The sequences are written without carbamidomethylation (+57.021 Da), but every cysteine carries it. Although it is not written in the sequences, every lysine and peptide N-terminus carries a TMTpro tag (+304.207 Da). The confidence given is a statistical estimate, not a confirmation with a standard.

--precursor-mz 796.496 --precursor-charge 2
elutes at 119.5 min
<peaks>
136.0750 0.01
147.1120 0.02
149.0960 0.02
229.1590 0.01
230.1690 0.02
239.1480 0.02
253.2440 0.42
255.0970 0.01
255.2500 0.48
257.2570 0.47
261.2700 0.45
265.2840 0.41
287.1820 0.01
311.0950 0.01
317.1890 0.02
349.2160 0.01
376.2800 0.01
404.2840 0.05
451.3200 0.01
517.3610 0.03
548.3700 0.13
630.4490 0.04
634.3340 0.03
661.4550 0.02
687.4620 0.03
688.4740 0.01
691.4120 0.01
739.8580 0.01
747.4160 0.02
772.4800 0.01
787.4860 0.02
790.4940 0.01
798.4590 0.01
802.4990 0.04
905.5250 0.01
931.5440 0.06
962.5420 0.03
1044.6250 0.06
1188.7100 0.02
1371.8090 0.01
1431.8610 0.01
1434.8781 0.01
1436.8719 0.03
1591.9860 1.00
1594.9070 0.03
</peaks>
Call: VILGDELPK
Certainty: 0.90
Other candidates: nothing close
PTMs: only the fixed ones
Formula: C61[13C]14H128N12[15N]4O20
Theoretical neutral mass: 1590.9842 Da
Matched intensity: 38%
Precursor neutral mass: 1590.977 Da
Labelled peaks:
b1	404.28
y1	451.32
b2	517.36
y2	548.37
b3	630.45
y3	661.46
b4	687.46
y4-18	772.48
precursor-18^2+	787.49
y4	790.49
b5	802.50
y5	905.53
b6	931.54
y6	962.54
b7	1044.63
y8	1188.71
precursor	1591.99

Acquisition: Sample source (organism): Cricetulus griseus. Sample conditions: run type: fraction series; strain: CHO-K1 GS; material: cells; extract: tryptic peptides, high pH reversed-phase fraction; fraction: fraction 3. Enzymatic digestion was performed using trypsin. These spectra were measured on timsTOF Pro.